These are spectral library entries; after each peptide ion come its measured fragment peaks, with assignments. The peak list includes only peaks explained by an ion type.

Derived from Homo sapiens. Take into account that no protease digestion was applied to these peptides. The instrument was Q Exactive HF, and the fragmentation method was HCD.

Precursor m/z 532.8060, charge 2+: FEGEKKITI
  74.061/79 [Imm-T]
  84.045/56 [Imm-E-H2O]
  84.081/134 [Imm-K-NH3]
  86.097/510 [Imm-L/I]
  102.055/79 [Imm-E]
  120.081/1000 [Imm-F]
  132.102/161 [y1]
  159.077/25 [EG-CO internal]
  187.072/25 [EG internal]
  215.139/105 [y2-H2O]
  233.150/271 [y2]
  242.186/23 [KI internal]
  249.124/632 [a2]
  257.197/37 [KK internal]
  277.119/300 [b2]
  297.156/18 [GEK-H2O internal]
  315.167/29 [GEK internal]
  334.141/43 [b3]
  370.282/21 [KKI internal]
  394.748/144 [y7 2+]
  416.732/22 [b7 2+]
  443.262/77 [GEKK internal]
  450.264/92 [y8-H2O 2+]
  458.252/31 [b8-H2O 2+]
  459.269/100 [y8 2+]
  463.183/30 [b4]
  467.257/57 [b8 2+]
  471.330/21 [KKIT internal]
  474.329/51 [y4]
  523.799/38 [prec-H2O 2+]
  602.425/59 [y5]
  719.373/55 [b6]
  770.477/32 [y7-H2O]
  788.489/173 [y7]
  814.450/26 [b7-H2O]
  832.459/71 [b7]
  899.520/28 [y8-H2O]
  917.530/25 [y8]
Posterior probability: 99%